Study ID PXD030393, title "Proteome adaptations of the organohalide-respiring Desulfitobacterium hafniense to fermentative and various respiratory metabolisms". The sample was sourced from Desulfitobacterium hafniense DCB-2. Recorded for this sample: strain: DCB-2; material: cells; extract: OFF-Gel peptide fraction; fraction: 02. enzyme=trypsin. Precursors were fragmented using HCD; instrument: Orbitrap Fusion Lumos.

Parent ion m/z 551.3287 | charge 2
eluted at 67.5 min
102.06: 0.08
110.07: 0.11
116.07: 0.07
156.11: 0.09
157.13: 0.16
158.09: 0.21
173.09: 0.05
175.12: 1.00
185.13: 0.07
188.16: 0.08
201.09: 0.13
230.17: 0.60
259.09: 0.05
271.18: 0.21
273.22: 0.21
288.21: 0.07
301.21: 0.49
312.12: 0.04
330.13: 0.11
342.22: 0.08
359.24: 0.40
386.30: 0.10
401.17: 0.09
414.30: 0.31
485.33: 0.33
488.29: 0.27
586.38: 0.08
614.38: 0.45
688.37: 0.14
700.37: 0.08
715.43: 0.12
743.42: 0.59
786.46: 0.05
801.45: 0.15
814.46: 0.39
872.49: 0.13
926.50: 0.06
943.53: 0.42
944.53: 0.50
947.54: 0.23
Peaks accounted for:
immonium E: 102.06
internal-IA-CO: 157.13
y1-NH3: 158.09
internal-AE-CO: 173.09
y1: 175.12
internal-IA: 185.13
internal-AE: 201.09
whole tag: 230.17
internal-EE: 259.09
y2-NH3: 271.18
a1: 273.22
y2: 288.21
b1: 301.21
internal-AEE-H2O: 312.12
internal-AEE: 330.13
y3-NH3: 342.22
y3: 359.24
a2: 386.30
internal-AEEA: 401.17
b2: 414.30
b3: 485.33
y4: 488.29
a4: 586.38
b4: 614.38
y6: 688.37
a5: 715.43
b5: 743.42
a6: 786.46
y7: 801.45
b6: 814.46
Best candidate: [+229.1629]-AIAEEAIR
Reliability: confident, 99%
Precursor error: +3.3 ppm | Explained intensity: 80% | Cleavages seen: 7 of 7 | Protein: ATP-dependent Clp protease ATP-binding subunit ClpX (clpX, B8FVI0) | Observed mass: 1100.643 Da | Residues the ladder does not order: none